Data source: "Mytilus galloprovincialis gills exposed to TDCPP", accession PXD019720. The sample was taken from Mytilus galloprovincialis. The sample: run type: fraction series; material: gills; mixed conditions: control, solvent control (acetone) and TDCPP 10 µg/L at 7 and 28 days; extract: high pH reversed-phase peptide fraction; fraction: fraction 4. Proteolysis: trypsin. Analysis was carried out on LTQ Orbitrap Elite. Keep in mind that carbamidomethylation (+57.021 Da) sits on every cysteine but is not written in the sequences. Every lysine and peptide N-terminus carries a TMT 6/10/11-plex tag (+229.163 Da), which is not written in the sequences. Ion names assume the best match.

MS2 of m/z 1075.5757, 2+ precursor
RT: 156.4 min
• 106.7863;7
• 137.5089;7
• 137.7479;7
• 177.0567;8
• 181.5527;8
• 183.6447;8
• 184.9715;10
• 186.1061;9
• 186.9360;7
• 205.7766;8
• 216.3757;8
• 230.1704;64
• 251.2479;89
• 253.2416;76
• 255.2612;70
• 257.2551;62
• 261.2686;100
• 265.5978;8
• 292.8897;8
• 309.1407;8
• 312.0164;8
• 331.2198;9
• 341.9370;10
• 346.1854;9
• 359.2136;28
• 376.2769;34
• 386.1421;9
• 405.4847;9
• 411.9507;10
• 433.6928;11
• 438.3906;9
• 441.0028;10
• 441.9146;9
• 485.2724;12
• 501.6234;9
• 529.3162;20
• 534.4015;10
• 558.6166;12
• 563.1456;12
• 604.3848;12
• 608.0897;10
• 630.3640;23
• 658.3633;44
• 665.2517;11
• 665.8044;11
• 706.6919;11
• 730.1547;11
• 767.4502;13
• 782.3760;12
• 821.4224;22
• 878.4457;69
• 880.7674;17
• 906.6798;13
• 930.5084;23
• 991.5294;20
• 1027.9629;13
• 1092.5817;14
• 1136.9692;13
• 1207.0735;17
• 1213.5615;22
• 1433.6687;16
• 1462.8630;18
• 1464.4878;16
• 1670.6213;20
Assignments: 376.28 [y1 +K] | 604.38 [y3 +EV] | 767.45 [y4 +Y] | 930.51 [y5 +Y] | 359.21 [b1 +E] | 529.32 [b3 +LG] | 658.36 [b4 +E] | 821.42 [b5 +Y] | 878.45 [b6 +G] | 991.53 [b7 +I] | 1092.58 [b8 +T] | 331.22 [a1] | 630.36 [a4] | 230.17 [cleaved tag]
Putative peptide: ELGEYGITQYYEVK
How sure: 99%
Calculated mass: 2149.1349 Da
Precursor mass error: +0.9 ppm
Bond coverage: 11 of 13
Source protein: aldehyde dehydrogenase (NAD(+)) (MGAL_10B092380B, A0A8B6DV58)
Taxon: Mytilus galloprovincialis
Stretches of unproven order: L2-G3, E12-V13